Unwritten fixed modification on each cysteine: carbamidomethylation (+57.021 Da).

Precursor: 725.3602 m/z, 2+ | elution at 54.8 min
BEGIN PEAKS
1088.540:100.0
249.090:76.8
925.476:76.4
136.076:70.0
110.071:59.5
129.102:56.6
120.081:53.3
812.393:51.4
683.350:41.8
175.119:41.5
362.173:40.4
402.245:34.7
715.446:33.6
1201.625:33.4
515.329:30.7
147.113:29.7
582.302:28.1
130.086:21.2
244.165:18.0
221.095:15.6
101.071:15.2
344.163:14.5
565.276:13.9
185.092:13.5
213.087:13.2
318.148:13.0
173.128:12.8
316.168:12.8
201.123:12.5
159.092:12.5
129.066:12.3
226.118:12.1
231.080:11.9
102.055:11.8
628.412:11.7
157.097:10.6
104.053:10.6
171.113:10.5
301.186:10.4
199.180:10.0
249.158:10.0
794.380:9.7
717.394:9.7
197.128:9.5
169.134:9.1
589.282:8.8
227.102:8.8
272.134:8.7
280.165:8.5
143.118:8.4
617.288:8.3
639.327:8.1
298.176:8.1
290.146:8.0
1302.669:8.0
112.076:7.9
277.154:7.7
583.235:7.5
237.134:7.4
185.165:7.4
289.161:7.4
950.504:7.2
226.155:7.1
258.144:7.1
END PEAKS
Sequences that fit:
1. M[+15.9949]TLYLETPYFR (confidence 99%)
Modifications: oxidation on M1
Formula: C68H100N14O19S
Mass error: +3.3 ppm
Share of listed intensity explained: 55%
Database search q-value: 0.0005
Peptide ends: one end was not made by the enzyme
Residues whose order the peaks leave open: P8-F10
Peak annotations: 102.055: immonium E | 104.053: immonium M | 120.081: immonium F | 136.076: immonium Y | 175.119: y1 | 185.092: b2-CH4SO | 221.095: a2 | 231.080: b2-H2O | 249.090: b2 | 249.158: internal LY-CO | 277.154: internal LY | 298.176: b3-CH4SO | 344.163: b3-H2O | 362.173: b3 | 565.276: y4-NH3 | 582.302: y4 | 683.350: y5 | 794.380: y6-H2O | 812.393: y6 | 925.476: y7 | 1088.540: y8 | 1201.625: y9 | 1302.669: y10

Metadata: Proteins were subjected to digestion with trypsin. The mass spectrometer was Q Exactive HF-X.